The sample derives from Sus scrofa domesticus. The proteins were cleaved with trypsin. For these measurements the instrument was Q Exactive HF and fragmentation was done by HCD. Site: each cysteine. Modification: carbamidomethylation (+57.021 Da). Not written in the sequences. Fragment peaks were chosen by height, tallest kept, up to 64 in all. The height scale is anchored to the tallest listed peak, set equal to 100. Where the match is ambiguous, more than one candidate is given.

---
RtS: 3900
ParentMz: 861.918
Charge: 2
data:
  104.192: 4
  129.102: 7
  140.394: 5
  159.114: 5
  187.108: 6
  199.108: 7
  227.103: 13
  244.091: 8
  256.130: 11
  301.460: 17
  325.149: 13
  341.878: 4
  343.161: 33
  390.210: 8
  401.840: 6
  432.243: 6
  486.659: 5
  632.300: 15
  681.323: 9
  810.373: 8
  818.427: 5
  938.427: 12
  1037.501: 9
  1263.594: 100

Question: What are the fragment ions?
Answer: 390.21 = y3 +SQR, 681.32 = y5 +QY, 810.37 = y6 +E, 938.43 = y7 +Q, 1037.50 = y8 +V, 1263.59 = y10 +PE, 632.30 = y10^2, 187.11 = b2 +VS, 256.13 = b3-H2O, 343.16 = b4-H2O, 159.11 = a2, 199.11 = internal PE-CO, 227.10 = internal PE

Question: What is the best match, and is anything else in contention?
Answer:
  VSSSVPEVQEQYSQR: very high

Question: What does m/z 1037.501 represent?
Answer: m/z 1037.501 is assigned as y8, that is, the last 8 residues (VQEQYSQR), charge 1+.

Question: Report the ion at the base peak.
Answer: m/z 1263.594 is labelled y10, which refers to the last 10 residues (PEVQEQYSQR), charge 1+.

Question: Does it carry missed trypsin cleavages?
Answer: It has none.